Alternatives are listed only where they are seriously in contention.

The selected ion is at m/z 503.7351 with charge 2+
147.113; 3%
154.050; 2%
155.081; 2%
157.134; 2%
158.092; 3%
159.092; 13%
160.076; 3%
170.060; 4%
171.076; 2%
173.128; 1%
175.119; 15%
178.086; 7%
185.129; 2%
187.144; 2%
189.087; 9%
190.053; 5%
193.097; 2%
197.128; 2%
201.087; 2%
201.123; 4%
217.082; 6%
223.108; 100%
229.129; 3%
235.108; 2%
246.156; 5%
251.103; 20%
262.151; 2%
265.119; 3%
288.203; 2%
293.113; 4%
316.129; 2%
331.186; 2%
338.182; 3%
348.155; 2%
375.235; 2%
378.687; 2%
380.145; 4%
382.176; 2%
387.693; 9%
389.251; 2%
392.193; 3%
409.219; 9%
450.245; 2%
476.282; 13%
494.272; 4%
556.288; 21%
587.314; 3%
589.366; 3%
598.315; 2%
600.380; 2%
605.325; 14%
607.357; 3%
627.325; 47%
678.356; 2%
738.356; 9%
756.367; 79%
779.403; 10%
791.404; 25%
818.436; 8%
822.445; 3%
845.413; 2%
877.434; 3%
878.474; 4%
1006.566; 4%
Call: SYEAFYAR, probability 0.99
PTMs: none
Mass error: +0.1 ppm
Matched intensity: 63%
Cleavages seen: 6 of 7
Protein's organism: Mus musculus
Neutral mass: 1005.456 Da
Order not fixed by the main ion series: S1-Y2
Peak identities:
y1-NH3 158.092
y1 175.119
internal-EA 201.087
a2 223.108
y2-NH3 229.129
internal-YA 235.108
y2 246.156
b2 251.103
internal-YE-CO 265.119
internal-YE 293.113
internal-EAF 348.155
y6++ 378.687
b3 380.145
internal-AFY 382.176
y3-NH3 392.193
y3 409.219
y4 556.288
y5 627.325
y6-H2O 738.356
y6 756.367

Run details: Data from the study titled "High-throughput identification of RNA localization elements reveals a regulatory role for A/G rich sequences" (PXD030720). The specimen is from Mus musculus. Digestion of the proteins employed trypsin. MS instrument: Q Exactive HF. Fragments with a clear isotope pattern were recalculated as singly charged ions.